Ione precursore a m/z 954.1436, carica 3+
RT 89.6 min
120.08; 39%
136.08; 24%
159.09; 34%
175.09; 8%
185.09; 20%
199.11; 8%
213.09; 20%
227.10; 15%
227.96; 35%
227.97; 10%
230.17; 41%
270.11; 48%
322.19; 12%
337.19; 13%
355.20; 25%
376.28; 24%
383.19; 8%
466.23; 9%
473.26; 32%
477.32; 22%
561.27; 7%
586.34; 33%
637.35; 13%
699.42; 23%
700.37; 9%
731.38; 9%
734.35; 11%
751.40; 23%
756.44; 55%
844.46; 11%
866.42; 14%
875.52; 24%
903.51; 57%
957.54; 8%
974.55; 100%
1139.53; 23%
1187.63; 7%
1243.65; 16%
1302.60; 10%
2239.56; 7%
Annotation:
y1 376.28
y2 477.32
y3 637.35
y4 751.40
y5 866.42
y7 1139.53
y8 1302.60
b2 473.26
b3 586.34
b4 699.42
b5 756.44
b6 903.51
b7 974.55
b10 1243.65
a6 875.52
internal-PD-CO 185.09
internal-PD 213.09
internal-PDG 270.11
internal-PDGI 383.19
imm. F 120.08
imm. Y 136.08
imm. W 159.09
cleaved tag 230.17
Peptide: (tmt)-NEILGFAPDGITTYWSDNC(cam)TK(tmt), probability 99%
Modifications: a TMT 6/10/11-plex tag on the N-terminus, carbamidomethylation on C19 and a TMT 6/10/11-plex tag on K21
Molecular formula: C122[13C]8H196N28[15N]2O40S

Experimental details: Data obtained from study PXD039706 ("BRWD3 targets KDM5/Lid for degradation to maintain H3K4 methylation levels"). Species sampled: Drosophila melanogaster. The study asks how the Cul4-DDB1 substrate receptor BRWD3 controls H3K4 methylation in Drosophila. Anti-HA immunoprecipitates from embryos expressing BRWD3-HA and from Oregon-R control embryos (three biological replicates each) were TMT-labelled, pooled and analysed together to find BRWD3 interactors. Recorded for this sample: material: embryos; time: 18-24 h after egg laying; extract: anti-HA immunoprecipitation; mixed conditions: BRWD3-HA IP and Oregon-R control IP, 3 replicates each. For digestion, trypsin was used. Fragment spectra were generated by HCD and measured on Orbitrap Fusion.